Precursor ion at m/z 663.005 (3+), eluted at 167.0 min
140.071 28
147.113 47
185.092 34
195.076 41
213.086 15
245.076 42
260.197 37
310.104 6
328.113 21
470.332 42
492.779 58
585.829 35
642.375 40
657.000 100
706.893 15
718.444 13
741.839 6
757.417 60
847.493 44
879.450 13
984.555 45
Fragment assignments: y1 +K at 147.113; y2 +L at 260.197; y4 +PL at 470.332; y6 +TF at 718.444; y7 +E at 847.493; y8 +H at 984.555; y8++ at 492.779; y10++ +SV at 585.829; y11++ +L at 642.375; y12++ +E at 706.893; y13++ +T at 757.417; y15++ +DE at 879.450; b2-NH3 at 213.086; b3-NH3 at 328.113; precursor-H2O+++ at 657.000; int DE at 245.076
Best hit: QTDETELSVHETFPLLK (weak) or QTDETELSVHETFPLIK (weak)
Measured neutral mass: 1985.993 Da

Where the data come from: The sample was sourced from Pseudomonas putida KT2440. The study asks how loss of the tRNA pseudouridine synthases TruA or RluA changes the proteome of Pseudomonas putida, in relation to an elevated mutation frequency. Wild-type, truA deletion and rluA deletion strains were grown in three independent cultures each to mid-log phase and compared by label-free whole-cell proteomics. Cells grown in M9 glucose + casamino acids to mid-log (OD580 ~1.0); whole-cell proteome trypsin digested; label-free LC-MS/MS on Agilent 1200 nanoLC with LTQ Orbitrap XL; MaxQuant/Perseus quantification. Sample details: strain: PaW85 (KT2440 isogenic); material: whole cells; genotype: truA deletion; medium: M9 glucose + casamino acids; time: mid-log phase. Protein digestion was performed with trypsin. The data come from LTQ Orbitrap XL.